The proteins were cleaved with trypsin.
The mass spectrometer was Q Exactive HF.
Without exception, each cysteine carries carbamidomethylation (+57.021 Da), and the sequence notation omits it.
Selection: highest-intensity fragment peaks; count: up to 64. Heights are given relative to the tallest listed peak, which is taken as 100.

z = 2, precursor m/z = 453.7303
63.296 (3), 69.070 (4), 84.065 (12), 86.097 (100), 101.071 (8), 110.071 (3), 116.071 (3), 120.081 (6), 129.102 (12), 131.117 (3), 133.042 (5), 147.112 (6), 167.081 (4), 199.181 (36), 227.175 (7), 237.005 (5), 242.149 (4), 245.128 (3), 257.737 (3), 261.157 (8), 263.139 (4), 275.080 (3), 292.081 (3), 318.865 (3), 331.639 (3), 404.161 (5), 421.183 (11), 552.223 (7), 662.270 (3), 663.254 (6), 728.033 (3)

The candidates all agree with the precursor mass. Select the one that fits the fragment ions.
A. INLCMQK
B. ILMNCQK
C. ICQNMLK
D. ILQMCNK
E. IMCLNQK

Answer: D
The number of matched b and y ions is 1 for A, 2 for B, 1 for C, 5 for D and 2 for E.

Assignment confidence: very strong
Interpreted peaks: 86.097 [imm. L/I]; 101.071 [imm. Q]; 129.102 [y1-H2O]; 133.042 [imm. C(cam)]; 147.112 [y1]; 199.181 [a2]; 227.175 [b2]; 242.149 [internal-LQ]; 261.157 [y2]; 275.080 [internal-CN]; 404.161 [y3-NH3]; 421.183 [y3]; 552.223 [y4]; 663.254 [y5-NH3]